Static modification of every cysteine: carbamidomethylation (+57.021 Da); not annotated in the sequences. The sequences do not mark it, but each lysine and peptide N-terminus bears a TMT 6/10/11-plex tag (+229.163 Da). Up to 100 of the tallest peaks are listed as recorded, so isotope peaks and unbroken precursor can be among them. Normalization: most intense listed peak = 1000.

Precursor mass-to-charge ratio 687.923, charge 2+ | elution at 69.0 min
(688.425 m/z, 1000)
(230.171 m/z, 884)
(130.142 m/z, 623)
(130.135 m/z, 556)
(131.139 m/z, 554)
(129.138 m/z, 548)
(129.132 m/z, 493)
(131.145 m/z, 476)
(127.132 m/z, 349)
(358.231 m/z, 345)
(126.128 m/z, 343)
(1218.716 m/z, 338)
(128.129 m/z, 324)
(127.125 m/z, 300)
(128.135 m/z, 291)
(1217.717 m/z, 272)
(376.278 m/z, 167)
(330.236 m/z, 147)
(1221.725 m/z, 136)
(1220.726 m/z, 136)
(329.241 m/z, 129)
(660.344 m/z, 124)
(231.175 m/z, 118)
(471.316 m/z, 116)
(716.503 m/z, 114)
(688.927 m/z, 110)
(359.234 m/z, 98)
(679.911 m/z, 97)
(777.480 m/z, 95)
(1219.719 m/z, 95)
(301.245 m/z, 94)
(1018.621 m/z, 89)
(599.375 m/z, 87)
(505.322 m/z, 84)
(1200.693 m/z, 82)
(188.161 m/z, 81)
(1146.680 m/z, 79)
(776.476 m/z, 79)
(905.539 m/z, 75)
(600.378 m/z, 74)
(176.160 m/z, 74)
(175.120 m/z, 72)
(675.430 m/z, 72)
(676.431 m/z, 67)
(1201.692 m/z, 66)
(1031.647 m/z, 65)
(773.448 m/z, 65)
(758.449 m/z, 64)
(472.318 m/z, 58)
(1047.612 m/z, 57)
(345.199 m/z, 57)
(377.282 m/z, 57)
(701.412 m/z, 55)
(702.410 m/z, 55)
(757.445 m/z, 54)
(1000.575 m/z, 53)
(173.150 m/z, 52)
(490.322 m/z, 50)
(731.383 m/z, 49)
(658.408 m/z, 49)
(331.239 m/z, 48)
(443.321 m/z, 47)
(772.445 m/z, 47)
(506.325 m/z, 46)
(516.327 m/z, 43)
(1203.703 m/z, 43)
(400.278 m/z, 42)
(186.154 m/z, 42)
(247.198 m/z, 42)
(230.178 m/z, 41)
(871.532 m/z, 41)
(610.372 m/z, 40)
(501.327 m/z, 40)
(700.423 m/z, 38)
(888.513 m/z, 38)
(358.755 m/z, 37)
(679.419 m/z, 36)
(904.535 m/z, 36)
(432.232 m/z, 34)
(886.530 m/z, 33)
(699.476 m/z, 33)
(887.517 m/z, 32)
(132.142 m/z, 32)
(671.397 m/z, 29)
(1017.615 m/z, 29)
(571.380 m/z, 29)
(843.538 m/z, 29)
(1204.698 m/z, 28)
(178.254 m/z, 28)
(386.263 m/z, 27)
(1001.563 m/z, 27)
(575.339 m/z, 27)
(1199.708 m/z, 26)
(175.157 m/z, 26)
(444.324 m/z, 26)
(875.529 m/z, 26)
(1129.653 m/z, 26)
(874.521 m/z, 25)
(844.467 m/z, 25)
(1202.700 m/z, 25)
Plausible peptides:
1. QIQTGIEK [confident, 99%]
Modifications: only the fixed ones | Calculated monoisotopic mass: 1373.8284 Da | Matched intensity: 60% | Cleavages seen: 7 of 7 | Protein match: Cobalamin B12-binding domain protein (Dhaf_1605, B8FPC9) | Protein positions: 40-47 | Precursor neutral mass: 1373.831 Da | Residues the ladder does not order: none
Identified fragments: 376.28 (y1+ +K); 505.32 (y2+ +E); 675.43 (y4+ +GI); 776.48 (y5+ +T); 904.54 (y6+ +Q); 1017.62 (y7+ +I); 358.23 (b1+ +Q); 471.32 (b2+ +I); 599.38 (b3+ +Q); 700.42 (b4+ +T); 757.45 (b5+ +G); 658.41 (y4-NH3+); 886.53 (y6-H2O+); 887.52 (y6-NH3+); 330.24 (a1+); 443.32 (a2+); 571.38 (a3+); 230.17 (whole tag); 126.13 (reporter); 127.13 (reporter); 127.13 (reporter); 128.13 (reporter); 128.14 (reporter); 129.13 (reporter); 129.14 (reporter); 130.14 (reporter); 130.14 (reporter); 131.14 (reporter); 131.15 (reporter); 132.14 (reporter iso1); 231.18 (whole tag iso1); 331.24 (a1+ iso1); 359.23 (b1+ iso1); 377.28 (y1+ iso1); 444.32 (a2+ iso1); 472.32 (b2+ iso1); 506.33 (y2+ iso1)
Probable co-eluting peptide: DSLDALKR [z=2] - 175.12 (y1+); 432.23 (b2+); 660.34 (b4+); 716.50 (y4+); 731.38 (b5+); 844.47 (b6+); 1031.65 (y7+)

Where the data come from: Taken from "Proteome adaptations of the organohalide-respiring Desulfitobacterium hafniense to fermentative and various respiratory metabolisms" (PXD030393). The material is from Desulfitobacterium hafniense DCB-2. Experimental condition: strain: DCB-2; material: cells; extract: OFF-Gel peptide fraction; fraction: 07. Protein cleavage by trypsin. The fragmentation method was HCD, and the measurements were made on Orbitrap Fusion Lumos.